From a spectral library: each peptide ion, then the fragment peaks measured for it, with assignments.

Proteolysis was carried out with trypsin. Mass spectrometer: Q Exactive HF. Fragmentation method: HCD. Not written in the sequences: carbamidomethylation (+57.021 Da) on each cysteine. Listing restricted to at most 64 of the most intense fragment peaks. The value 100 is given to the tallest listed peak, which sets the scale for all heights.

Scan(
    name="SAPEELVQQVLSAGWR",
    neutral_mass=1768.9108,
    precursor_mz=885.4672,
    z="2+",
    Mz=[1514.799,1385.756,1256.713,1143.628,1044.559,1027.533,1026.548,923.483,916.500,899.474,867.486,867.419,824.416,806.430,797.919,788.443,726.368,708.357,696.357,689.374,627.299,609.289,599.304,576.290,568.298,540.304,514.215,496.205,489.258,469.230,451.219,441.235,427.183,418.220,385.172,373.172,372.177,367.162,361.199,356.193,356.146,339.167,338.135,328.151,259.093,257.125,256.130,251.068,244.130,243.134,238.119,228.135,227.103,215.140,199.108,175.119,159.077,136.076,131.082,129.103,120.081,116.071,110.072,104.071],
    rel_int=[4,11,21,44,69,11,5,4,34,3,3,3,4,10,4,28,4,5,7,37,9,15,4,49,18,11,8,20,19,60,4,11,3,25,4,5,5,6,6,5,100,4,3,6,5,3,4,4,4,6,4,5,63,3,23,22,5,4,9,3,7,3,3,3],
    label=["y13","y12","y11","y10","y9","y9-NH3","y9-H2O","","y8","y8-NH3","","","","y14²⁺","y14-NH3²⁺","y7","b7","b7-H2O","internal PEELVQ","y6","b6","b6-H2O","a6","y5","internal PEELV","","b5","b5-H2O","y4","internal PEEL","","","internal APEE","y3","b4","","internal EEL","b4-H2O","y2","internal VQQ","internal PEE","","internal PEE-H2O","","internal EE","internal QQ","b3","","","internal EL","b3-H2O","a3","internal PE","internal EL-CO","internal PE-CO","y1","b2","","a2","","","","",""]
)
Estimated probability: 99%

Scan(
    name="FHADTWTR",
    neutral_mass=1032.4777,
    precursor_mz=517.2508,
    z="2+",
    Mz=[886.417,819.384,749.357,706.301,678.320,577.258,563.293,499.728,462.246,443.712,434.707,359.240,356.172,338.161,333.192,324.130,285.135,276.166,268.108,262.151,259.140,257.140,251.068,243.134,229.118,215.139,212.118,209.103,201.124,187.144,187.108,185.129,181.108,175.119,173.129,171.113,166.061,159.092,159.076,158.093,155.081,147.113,145.097,145.050,143.118,138.066,136.076,131.082,130.086,130.065,129.102,129.066,127.087,127.039,122.081,120.081,116.071,115.087,112.087,110.072,109.029,104.071,102.055,101.071],
    rel_int=[3,12,100,7,30,7,41,13,4,61,3,3,10,2,2,4,85,3,31,3,6,33,5,3,3,13,16,14,7,24,4,3,5,31,11,3,29,9,3,7,3,7,3,4,9,2,12,3,7,3,19,3,3,6,5,21,4,4,4,62,3,4,4,5],
    label=["y7","","y6","","y5","","y4","","y3","y7²⁺","y7-H2O²⁺","","b3","b3-H2O","","internal HAD","b2","y2","","","y2-NH3","a2","","","","","","internal HA","","","","","internal HA-CO","y1","","","","Imm-W","","y1-NH3","","","","","","","","","","","","","","","","Imm-F","","","Imm-R-NH3","Imm-H","","","",""]
)
Estimated probability: 99%

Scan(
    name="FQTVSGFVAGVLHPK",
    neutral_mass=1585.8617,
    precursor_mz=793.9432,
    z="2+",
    Mz=[1311.741,1210.696,1111.628,1024.592,868.467,820.505,775.403,721.436,650.398,645.388,550.314,549.312,532.304,531.301,491.282,481.322,381.225,377.182,367.234,359.172,346.176,313.187,298.213,276.134,259.108,251.068,244.166,243.134,229.119,228.135,227.176,226.119,217.082,215.139,213.160,212.103,211.144,201.124,200.103,199.181,187.144,187.108,185.165,185.129,183.150,183.113,175.119,173.129,171.113,165.103,159.092,157.134,147.113,143.118,136.076,130.087,129.103,127.039,120.081,116.071,115.087,110.072,102.055,101.072],
    rel_int=[15,8,28,13,9,8,8,12,8,10,8,8,16,14,8,12,12,20,17,24,10,18,19,40,12,11,23,8,8,7,12,11,8,11,8,8,8,23,30,12,9,15,9,24,10,7,42,20,8,33,9,19,20,12,43,15,33,10,100,9,8,32,8,15],
    label=["y13","y12","y11","y10","","y8","","y7","y6","","","","","","","","y3","b3","","b3-H2O","","","","b2","b2-NH3","","y2","","","internal VAG","","","","","","","","","","","","","","","","","","","","","","","y1","","","y1-NH3","y1-H2O","","Imm-F","","","Imm-H","","Imm-Q"]
)
Estimated probability: 99%